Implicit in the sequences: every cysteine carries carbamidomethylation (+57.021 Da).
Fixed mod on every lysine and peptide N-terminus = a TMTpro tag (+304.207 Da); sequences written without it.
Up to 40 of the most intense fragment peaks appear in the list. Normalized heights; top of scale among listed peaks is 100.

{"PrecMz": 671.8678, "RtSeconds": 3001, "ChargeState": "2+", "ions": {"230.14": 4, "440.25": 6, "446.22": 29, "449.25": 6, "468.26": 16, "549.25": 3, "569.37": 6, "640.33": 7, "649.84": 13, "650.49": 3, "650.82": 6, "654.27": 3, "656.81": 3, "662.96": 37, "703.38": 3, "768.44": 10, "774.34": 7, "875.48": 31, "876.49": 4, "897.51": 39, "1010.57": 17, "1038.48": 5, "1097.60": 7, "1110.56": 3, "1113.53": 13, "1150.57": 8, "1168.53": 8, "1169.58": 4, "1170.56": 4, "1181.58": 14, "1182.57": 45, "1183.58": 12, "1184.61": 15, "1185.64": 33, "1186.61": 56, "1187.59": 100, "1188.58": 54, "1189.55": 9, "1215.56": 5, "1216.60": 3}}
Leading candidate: YTAQEISAR, tentative, 50%; else YTAQELSAR, tentative, 50%
I/L variants: identical fragment masses.
Measured neutral mass: 1341.721 Da
Fragment assignments, taking the likeliest candidate:
440.25	a1
446.22	y4
468.26	b1
569.37	b2
640.33	b3
662.96	parent-H2O++
703.38	y6
768.44	b4
774.34	y7
875.48	y8
876.49	y8 iso1
897.51	b5
1010.57	b6
1097.60	b7
1150.57	b8-H2O
1168.53	b8
1169.58	b8 iso1

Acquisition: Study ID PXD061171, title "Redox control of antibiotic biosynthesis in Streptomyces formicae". Sample organism: Streptomyces formicae. Experimental condition: material: whole-cell biomass; medium: SFM agar; time: 5 days growth. The protease here was trypsin. Fragmentation by CID; spectra measured on Orbitrap Eclipse. Fragment masses are of low resolution, good to about 0.5 m/z.